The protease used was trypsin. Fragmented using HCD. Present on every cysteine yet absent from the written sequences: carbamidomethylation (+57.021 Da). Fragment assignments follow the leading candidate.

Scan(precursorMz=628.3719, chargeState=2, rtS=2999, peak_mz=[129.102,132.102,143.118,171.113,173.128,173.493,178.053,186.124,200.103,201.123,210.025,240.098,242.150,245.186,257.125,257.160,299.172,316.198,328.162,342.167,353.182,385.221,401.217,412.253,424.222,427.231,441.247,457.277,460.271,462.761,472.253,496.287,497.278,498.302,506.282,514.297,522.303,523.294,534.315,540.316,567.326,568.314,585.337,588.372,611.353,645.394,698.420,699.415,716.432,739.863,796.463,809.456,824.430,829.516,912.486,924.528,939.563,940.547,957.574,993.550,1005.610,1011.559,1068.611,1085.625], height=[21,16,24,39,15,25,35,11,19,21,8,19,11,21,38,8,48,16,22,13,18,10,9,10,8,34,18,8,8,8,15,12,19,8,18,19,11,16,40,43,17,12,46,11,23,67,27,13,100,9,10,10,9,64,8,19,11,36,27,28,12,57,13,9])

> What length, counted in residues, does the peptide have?
Residues: 12.

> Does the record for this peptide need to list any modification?
None.

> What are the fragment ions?
m/z 132.102: y1
m/z 143.118: a2
m/z 171.113: b2
m/z 173.128: int. SL-CO
m/z 186.124: int. GK
m/z 200.103: int. AQ
m/z 201.123: int. SL
m/z 242.150: int. QL
m/z 245.186: y2
m/z 257.125: int. QQ
m/z 257.160: int. KQ
m/z 299.172: b3
m/z 328.162: int. AQQ
m/z 385.221: int. AGKQ
m/z 401.217: int. GKQS
m/z 427.231: b4
m/z 441.247: int. AQQL
m/z 457.277: int. KQSL
m/z 497.278: b10-H2O²⁺
m/z 506.282: b10²⁺
m/z 522.303: b5-H2O
m/z 523.294: b5-NH3
m/z 534.315: y10-H2O²⁺
m/z 540.316: b5
m/z 588.372: y5
m/z 611.353: b6
m/z 645.394: y6
m/z 698.420: y7-H2O
m/z 716.432: y7
m/z 796.463: b8
m/z 829.516: y8
m/z 924.528: b9
m/z 939.563: y9-H2O
m/z 940.547: y9-NH3
m/z 957.574: y9
m/z 993.550: b10-H2O
m/z 1011.559: b10
m/z 1068.611: y10-NH3
m/z 1085.625: y10

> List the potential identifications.
* VAQQLAGKQSLL [99%]

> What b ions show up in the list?
b2, b3, b4, b5, b6, b8, b9 and b10.